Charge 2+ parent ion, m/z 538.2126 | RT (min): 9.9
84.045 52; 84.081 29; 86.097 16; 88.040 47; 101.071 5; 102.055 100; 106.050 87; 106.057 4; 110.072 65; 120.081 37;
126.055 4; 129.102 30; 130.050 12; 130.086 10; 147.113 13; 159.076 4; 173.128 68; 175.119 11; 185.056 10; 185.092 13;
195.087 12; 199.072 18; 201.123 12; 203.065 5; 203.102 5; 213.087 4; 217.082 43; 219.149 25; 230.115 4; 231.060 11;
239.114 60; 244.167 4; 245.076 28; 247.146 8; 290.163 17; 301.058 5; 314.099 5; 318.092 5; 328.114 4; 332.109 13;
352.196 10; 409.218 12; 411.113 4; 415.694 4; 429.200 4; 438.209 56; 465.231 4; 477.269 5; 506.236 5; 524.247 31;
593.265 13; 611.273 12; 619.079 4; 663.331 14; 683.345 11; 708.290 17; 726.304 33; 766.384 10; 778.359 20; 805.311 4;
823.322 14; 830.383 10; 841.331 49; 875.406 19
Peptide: HTLGDSDN[+0.9840]ES
Confidence in the match: 0.99
Formula: C41H62N12O22; Calculated mass: 1074.4102 Da; Precursor mass error: +0.5 ppm; Cleavages seen: 8 of 9; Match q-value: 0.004; From protein: Ferritin heavy chain (FTH1, P02794); Residues: 174-183; Protein's organism: Homo sapiens; Neutral mass: 1074.411 Da
Labelled peaks: 106.050 [y1]; 239.114 [b2]; 352.196 [b3]; 409.218 [b4]; 524.247 [b5]; 611.273 [b6]; 726.304 [b7]; 841.331 [b8]; 88.040 [y1-H2O]; 217.082 [y2-H2O]; 332.109 [y3-H2O]; 506.236 [b5-H2O]; 593.265 [b6-H2O]; 708.290 [b7-H2O]; 823.322 [b8-H2O]; 185.056 [internal-DS-H2O]; 203.065 [internal-DS]; 231.060 [internal-DN[+0.9840]]; 245.076 [internal-N[+0.9840]E]; 318.092 [internal-DSD]; 84.045 [imm(E-H2O)]; 86.097 [imm(L/I)]; 102.055 [imm(E)]; 110.072 [imm(H)]

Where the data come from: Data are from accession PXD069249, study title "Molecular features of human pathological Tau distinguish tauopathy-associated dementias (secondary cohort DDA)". Material from Homo sapiens was analysed. Recorded for this sample: material: brain tissue, Brodmann area 39; extract: sarkosyl-insoluble fraction; clinical group: progressive supranuclear palsy. Peptides were produced with trypsin as the protease. MS2 spectra: HCD, acquired on Q Exactive HF.